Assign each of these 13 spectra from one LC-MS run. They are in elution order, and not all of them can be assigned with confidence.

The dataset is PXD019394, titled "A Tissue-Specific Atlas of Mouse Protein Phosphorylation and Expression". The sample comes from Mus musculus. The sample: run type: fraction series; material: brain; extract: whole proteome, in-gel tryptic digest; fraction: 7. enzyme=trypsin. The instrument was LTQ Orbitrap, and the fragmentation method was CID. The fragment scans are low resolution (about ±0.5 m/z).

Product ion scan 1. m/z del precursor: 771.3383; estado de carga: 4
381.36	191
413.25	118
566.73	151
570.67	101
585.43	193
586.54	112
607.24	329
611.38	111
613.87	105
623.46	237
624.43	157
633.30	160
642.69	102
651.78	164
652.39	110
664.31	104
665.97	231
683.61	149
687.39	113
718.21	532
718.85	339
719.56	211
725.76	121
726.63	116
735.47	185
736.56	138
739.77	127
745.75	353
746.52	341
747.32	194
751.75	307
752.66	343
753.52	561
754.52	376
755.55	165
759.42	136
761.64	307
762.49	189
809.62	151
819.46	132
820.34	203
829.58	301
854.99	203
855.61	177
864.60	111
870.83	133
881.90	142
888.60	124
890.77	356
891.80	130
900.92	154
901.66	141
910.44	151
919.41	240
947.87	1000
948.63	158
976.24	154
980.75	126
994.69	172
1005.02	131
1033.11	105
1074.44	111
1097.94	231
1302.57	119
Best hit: LKTENAGDQHGGGGGGGSGAAGGGGGENYDDPHK picked at isotope +1 (confidence 85%)
PTMs: none; Intensity explained: 36%; Neutral mass: 3081.324 Da (M+1 peak)
Fragment ions: y3 +PHK = 381.36 | y5 +DD = 611.38 | y9 = 1074.44 | y12 2+ +GGG = 623.46 | y13 +G = 1302.57 | y13 2+ = 651.78 | y14 2+ +A = 687.39 | y24 2+ = 994.69 | b8 = 829.58 | b13 2+ = 633.30 | b16 2+ +GGG = 718.85 | b19 2+ +GSG = 819.46 | b20 2+ +A = 854.99 | b21 2+ +A = 890.77 | b22 2+ +G = 919.41 | b24 2+ +GG = 976.24 | b26 2+ +GG = 1033.11 | b27 2+ +E = 1097.94 | y26 3+ or y16 2+ = 751.75 | b23 2+ or y32 3+ = 947.87

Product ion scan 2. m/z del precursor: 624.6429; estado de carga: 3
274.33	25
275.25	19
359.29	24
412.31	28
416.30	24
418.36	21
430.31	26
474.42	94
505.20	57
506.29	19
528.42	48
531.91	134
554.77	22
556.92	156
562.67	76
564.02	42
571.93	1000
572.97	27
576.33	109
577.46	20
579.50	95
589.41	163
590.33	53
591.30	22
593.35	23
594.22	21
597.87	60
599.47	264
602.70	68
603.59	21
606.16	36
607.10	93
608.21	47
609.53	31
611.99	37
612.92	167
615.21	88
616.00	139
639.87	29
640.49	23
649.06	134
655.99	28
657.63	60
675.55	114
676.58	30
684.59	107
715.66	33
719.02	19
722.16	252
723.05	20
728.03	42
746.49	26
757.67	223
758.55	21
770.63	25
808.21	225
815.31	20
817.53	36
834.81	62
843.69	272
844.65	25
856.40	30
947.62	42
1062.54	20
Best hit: GEATAERPGE(cam)AAVASSPSK (confidence 65%); GEATAE(cam)RPGEAAVASSPSK (confidence 5%)
These differ only in where the modification sits.
Neutral mass: 1870.907 Da
Fragment ions (first sequence): y4 = 418.36 | y5 +S = 505.20 | y6 +A = 576.33 | y8 +AV = 746.49 | y9 +A = 817.53 | y12 2+ +PGE(cam) = 579.50 | y14 2+ +ER = 722.16 | y15 2+ +A = 757.67 | y16 2+ +T = 808.21 | y17 2+ +A = 843.69 | b4 = 359.29 | b5 +A = 430.31 | b10 2+ = 528.42 | b11 2+ +A = 564.02 | b12 2+ +A = 599.47 | b13 2+ +V = 649.06 | b14 2+ +A = 684.59 | b15 2+ +S = 728.03 | y7 or b14-H2O 2+ = 675.55 | y5 isotope = 506.29 | y6 isotope = 577.46

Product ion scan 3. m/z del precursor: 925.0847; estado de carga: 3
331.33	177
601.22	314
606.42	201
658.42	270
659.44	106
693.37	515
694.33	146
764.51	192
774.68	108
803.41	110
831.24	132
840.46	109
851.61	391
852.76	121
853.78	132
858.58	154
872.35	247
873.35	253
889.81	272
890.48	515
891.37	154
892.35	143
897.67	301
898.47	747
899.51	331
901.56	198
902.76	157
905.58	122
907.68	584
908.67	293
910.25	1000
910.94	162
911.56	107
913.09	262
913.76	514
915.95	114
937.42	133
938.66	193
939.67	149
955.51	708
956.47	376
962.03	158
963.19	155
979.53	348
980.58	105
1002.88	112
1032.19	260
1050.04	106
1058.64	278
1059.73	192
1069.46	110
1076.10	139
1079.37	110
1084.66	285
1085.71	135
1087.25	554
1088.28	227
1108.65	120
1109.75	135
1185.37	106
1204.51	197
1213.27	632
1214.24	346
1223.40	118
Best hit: no reliable match
Neutral mass: 2772.232 Da

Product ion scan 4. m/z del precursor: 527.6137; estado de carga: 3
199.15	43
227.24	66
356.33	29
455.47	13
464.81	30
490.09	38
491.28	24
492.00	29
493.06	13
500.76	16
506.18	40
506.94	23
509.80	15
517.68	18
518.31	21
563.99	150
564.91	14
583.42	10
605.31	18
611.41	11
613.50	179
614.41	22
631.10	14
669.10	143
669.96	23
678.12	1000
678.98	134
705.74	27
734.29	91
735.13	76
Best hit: ILEVN(deam)GVNVEGATHK (confidence 80%); ILEVNGVN(deam)VEGATHK (confidence 10%)
These differ only in where the modification sits.
Neutral mass: 1579.819 Da
Fragment ions (first sequence): y10 2+ = 506.18 | y11 2+ +N(deam) = 563.99 | y12 2+ +V = 613.50 | y13 2+ +E = 678.12 | y14 2+ +L = 734.29 | y14 3+ = 490.09 | b2 +IL = 227.24 | b3 +E = 356.33 | y13-H2O 2+ = 669.10 | a2 = 199.15

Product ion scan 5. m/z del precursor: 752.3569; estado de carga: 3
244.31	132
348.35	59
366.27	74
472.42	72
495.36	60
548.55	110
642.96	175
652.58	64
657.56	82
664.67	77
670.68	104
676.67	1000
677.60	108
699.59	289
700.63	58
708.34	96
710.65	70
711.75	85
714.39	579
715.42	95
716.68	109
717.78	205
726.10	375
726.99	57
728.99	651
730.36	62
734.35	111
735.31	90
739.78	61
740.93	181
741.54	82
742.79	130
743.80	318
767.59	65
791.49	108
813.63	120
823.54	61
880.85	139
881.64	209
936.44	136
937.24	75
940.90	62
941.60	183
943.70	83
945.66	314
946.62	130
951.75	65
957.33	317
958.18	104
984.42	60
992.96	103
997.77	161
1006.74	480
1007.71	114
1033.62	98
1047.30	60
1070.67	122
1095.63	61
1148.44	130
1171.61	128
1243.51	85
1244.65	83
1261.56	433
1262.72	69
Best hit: not identified
Neutral mass: 2254.049 Da

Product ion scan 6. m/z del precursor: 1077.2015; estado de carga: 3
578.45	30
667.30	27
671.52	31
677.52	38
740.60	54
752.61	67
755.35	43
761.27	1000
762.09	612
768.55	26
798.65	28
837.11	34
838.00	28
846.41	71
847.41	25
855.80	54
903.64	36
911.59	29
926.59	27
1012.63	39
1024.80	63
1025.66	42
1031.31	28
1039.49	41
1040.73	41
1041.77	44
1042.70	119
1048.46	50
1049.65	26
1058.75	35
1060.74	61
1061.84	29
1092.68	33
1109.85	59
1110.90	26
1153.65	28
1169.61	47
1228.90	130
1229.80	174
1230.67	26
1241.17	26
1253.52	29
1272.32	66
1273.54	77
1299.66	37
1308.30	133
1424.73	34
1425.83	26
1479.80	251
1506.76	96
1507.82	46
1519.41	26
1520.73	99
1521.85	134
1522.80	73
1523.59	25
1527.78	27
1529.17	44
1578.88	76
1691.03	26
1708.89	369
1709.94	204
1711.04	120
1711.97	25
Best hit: SVVESIASPAAPNKEDIPPSAENAN(deam)STTLYR (confidence 80%)
Neutral mass: 3228.583 Da
Fragment ions: y6 = 740.60 | y8 +AN(deam) = 926.59 | y10 +EN = 1169.61 | y13 +PSA = 1424.73 | y14 +P = 1521.85 | y14 2+ = 761.27 | y25 2+ = 1308.30 | b11 = 1012.63 | b16 2+ = 798.65 | b17 +I = 1708.89 | b18 2+ +P = 903.64 | b21 2+ +PSA = 1031.31 | b17-H2O = 1691.03 | y13 isotope = 1425.83 | y14 isotope = 1522.80 | b17 isotope = 1709.94

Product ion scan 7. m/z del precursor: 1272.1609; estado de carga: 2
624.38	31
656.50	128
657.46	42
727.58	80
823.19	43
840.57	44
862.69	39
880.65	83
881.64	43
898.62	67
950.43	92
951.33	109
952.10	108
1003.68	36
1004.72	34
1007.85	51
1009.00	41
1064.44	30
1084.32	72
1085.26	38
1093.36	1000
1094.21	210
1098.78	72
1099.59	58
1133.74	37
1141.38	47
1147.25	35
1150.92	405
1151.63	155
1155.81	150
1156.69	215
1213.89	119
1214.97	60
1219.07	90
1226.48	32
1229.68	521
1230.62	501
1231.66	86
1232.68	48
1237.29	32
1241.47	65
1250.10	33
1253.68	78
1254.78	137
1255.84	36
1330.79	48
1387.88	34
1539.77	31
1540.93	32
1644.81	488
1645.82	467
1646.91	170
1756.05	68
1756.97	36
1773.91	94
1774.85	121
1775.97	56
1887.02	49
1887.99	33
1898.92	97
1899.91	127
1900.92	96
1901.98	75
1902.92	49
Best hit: LEN(deam)GLIKEPC(cam)GTPEYLAPEVVGR picked at isotope +1 (confidence 90%)
PTMs: deamidation on N3 and carbamidomethylation on C10; Intensity explained: 61%; Neutral mass: 2542.307 Da (M+1 peak)
Fragment ions: y6 = 656.50 | y7 +A = 727.58 | y8 +L = 840.57 | y9 +Y = 1003.68 | y11 +PE = 1229.68 | y12 +T = 1330.79 | y13 +G = 1387.88 | y15 +PC(cam) = 1644.81 | y15 2+ = 823.19 | y16 +E = 1773.91 | y17 2+ +K = 951.33 | y20 2+ +GLI = 1093.36 | y21 2+ +N(deam) = 1150.92 | b8 = 898.62 | b10 +PC(cam) = 1155.81 | b14 = 1539.77 | b17 +YLA = 1887.02 | b6-NH3 = 624.38 | b8-H2O = 880.65 | y6 isotope = 657.46 | y11 isotope = 1230.62 | b14 isotope = 1540.93 | y15 isotope = 1645.82 | y16 isotope = 1774.85 | b17 isotope = 1887.99

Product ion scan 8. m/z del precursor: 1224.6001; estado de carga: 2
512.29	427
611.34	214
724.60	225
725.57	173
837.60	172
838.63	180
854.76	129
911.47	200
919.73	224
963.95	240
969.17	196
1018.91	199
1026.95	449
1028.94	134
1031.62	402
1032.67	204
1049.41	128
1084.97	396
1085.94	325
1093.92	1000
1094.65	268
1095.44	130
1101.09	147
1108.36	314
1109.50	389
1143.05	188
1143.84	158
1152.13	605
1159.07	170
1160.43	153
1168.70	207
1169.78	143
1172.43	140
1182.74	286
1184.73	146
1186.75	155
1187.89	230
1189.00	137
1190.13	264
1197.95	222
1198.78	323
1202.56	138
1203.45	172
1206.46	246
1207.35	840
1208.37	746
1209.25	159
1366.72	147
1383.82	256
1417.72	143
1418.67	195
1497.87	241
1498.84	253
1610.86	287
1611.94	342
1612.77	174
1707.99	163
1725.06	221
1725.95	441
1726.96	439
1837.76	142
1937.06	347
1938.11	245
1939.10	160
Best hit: FNNFSLN(deam)LNTNHGHILVDYSK (confidence 85%); FNN(deam)FSLNLNTNHGHILVDYSK (confidence 5%); FNNFSLNLN(deam)TNHGHILVDYSK (confidence 5%)
These differ only in where the modification sits.
PTMs: deamidation on N7; Intensity explained: 37%; Neutral mass: 2447.186 Da
Fragment ions (first sequence): y4 = 512.29 | y5 +V = 611.34 | y6 +L = 724.60 | y7 +I = 837.60 | y9 +GH = 1031.62 | y10 +H = 1168.70 | y12 +TN = 1383.82 | y13 +N = 1497.87 | y14 +L = 1610.86 | y15 +N(deam) = 1725.95 | b12 = 1417.72 | b14 +GH = 1611.94 | b16 2+ +IL = 919.73 | b17 +V = 1937.06 | b17 2+ = 969.17 | b19 2+ +DY = 1108.36 | y12-NH3 = 1366.72 | y15-H2O or b15-NH3 = 1707.99 | y9 isotope = 1032.67 | y10 isotope = 1169.78 | y13 isotope = 1498.84 | b14 isotope = 1612.77 | y15 isotope = 1726.96 | b17 isotope = 1938.11

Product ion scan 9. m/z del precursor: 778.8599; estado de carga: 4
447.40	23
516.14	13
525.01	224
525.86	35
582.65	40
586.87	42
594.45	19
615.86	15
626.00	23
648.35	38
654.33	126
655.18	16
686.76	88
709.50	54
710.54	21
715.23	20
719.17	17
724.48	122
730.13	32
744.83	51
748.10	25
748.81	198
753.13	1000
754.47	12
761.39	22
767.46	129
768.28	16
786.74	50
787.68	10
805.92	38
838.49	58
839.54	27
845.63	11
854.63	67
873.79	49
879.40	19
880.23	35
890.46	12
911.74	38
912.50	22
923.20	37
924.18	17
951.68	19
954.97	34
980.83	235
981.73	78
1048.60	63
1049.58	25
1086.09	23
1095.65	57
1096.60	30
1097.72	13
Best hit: FKEPPAYGPMC(cam)D(cam)ILWSDPLEDFGNEK (confidence 10%); FKEPPAYGPMC(cam)DILWSD(cam)PLEDFGNEK (confidence 10%); FKE(cam)PPAYGPMC(cam)DILWSDPLEDFGNEK (confidence 10%)
These differ only in where the modification sits.
Neutral mass: 3111.410 Da
Fragment ions (first sequence): y4 = 447.40 | y6 +DF = 709.50 | y7 +E = 838.49 | y9 +PL = 1048.60 | y9 2+ = 525.01 | y6 isotope = 710.54 | y7 isotope = 839.54 | y9 isotope = 1049.58

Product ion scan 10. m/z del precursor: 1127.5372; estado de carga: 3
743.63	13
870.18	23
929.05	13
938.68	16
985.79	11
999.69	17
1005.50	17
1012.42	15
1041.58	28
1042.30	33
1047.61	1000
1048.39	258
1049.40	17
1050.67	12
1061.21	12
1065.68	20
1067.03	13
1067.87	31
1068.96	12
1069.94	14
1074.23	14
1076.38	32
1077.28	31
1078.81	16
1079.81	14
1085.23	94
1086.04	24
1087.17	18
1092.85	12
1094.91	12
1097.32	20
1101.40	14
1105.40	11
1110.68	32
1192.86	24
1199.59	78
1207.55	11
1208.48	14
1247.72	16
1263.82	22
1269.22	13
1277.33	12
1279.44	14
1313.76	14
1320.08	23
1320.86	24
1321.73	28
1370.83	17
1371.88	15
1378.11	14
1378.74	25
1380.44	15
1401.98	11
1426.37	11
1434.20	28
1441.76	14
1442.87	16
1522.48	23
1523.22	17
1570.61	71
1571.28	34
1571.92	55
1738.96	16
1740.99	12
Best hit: AGLPC(cam)QDLEFVQFHPTGIYGAGC(pam)LITEGC(cam)R (confidence 35%)
Neutral mass: 3379.590 Da
Fragment ions: y19 2+ = 1076.38 | y22 2+ +EFV = 1263.82 | y23 2+ +L = 1320.08 | y27 2+ = 1570.61 | y27 3+ = 1047.61 | y28 3+ +L = 1085.23

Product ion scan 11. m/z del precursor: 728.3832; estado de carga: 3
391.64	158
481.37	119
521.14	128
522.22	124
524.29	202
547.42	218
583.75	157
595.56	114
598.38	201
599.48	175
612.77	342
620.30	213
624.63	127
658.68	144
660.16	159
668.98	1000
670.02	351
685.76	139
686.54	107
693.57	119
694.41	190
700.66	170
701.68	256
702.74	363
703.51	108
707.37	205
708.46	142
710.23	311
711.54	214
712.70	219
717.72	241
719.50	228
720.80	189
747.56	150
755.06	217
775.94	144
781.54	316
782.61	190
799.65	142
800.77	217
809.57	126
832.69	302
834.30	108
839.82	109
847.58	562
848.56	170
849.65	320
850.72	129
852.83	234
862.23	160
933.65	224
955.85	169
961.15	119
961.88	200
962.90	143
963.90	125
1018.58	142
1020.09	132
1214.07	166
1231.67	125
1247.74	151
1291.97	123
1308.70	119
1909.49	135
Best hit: IFGYPVGIIGNN(deam)GVLFSESAK (confidence 55%); IFGYPVGIIGN(deam)NGVLFSESAK (confidence 10%)
These differ only in where the modification sits.
Neutral mass: 2182.128 Da
Fragment ions (first sequence): y5 = 521.14 | y7 +LF = 781.54 | y11 2+ = 583.75 | y12 2+ +G = 612.77 | y13 2+ +I = 668.98 | y18 2+ = 933.65 | y19 2+ +G = 961.88 | b4 = 481.37 | b8 = 847.58 | y7 isotope = 782.61 | b8 isotope = 848.56

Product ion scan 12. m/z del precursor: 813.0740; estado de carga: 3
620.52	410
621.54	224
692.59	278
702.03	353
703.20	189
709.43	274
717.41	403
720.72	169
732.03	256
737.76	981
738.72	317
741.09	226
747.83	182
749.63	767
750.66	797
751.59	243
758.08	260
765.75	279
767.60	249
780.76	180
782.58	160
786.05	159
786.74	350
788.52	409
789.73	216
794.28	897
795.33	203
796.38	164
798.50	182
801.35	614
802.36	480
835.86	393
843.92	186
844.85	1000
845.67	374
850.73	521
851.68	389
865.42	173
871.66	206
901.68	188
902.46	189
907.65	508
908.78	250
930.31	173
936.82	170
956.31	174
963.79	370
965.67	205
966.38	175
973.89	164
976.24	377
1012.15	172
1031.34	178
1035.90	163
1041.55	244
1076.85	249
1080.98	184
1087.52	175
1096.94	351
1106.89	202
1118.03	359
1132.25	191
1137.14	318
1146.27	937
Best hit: YLQTIMDAN(deam)AQSHKLTIFDAR (confidence 50%); YLQTIMDANAQ(deam)SHKLTIFDAR (confidence 35%)
These differ only in where the modification sits.
Neutral mass: 2436.200 Da
Fragment ions (first sequence): y7 = 835.86 | y8 +K = 963.79 | y15 2+ = 844.85 | b6 = 750.66 | b17 2+ = 965.67 | b19 2+ +FD = 1096.94 | b20 2+ +A = 1132.25

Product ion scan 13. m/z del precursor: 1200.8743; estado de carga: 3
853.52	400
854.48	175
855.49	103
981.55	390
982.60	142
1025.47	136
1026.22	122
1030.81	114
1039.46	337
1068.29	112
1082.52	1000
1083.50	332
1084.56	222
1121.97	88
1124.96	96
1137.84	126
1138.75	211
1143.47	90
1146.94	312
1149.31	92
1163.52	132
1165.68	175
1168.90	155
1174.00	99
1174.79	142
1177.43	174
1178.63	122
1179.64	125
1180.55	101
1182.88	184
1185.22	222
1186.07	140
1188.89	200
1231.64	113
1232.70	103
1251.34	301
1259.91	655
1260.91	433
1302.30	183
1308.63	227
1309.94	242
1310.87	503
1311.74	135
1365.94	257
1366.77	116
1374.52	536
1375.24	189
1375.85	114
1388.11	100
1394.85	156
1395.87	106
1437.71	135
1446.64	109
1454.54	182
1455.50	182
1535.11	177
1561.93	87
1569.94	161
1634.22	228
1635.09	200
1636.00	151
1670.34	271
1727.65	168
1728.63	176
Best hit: HPYFYAPELLYYAEQ(deam)YNEILTQC(cam)C(cam)AEADK (confidence 40%); HPYFYAPELLYYAEQYN(deam)EILTQC(cam)C(cam)AEADK (confidence 20%); HPYFYAPELLYYAEQYNEILTQC(cam)C(cam)AEADK picked at isotope +1 (confidence 20%)
Neutral mass: 3599.601 Da
Fragment ions (first sequence): y7 = 853.52 | y8 +Q = 981.55 | y9 +T = 1082.52 | y11 +IL = 1308.63 | y12 +E = 1437.71 | b10 = 1231.64 | b11 +Y = 1394.85 | b16 2+ = 1025.47 | b18 2+ +NE = 1146.94 | b20 2+ +IL = 1259.91 | b21 2+ +T = 1310.87 | b22 2+ +Q = 1374.52 | b24 2+ +C(cam)C(cam) = 1535.11 | b27 2+ +AEA = 1670.34 | b20-H2O 2+ = 1251.34 | b22-H2O 2+ = 1365.94 | y7 isotope = 854.48 | y8 isotope = 982.60 | y9 isotope = 1083.50 | b10 isotope = 1232.70 | b11 isotope = 1395.87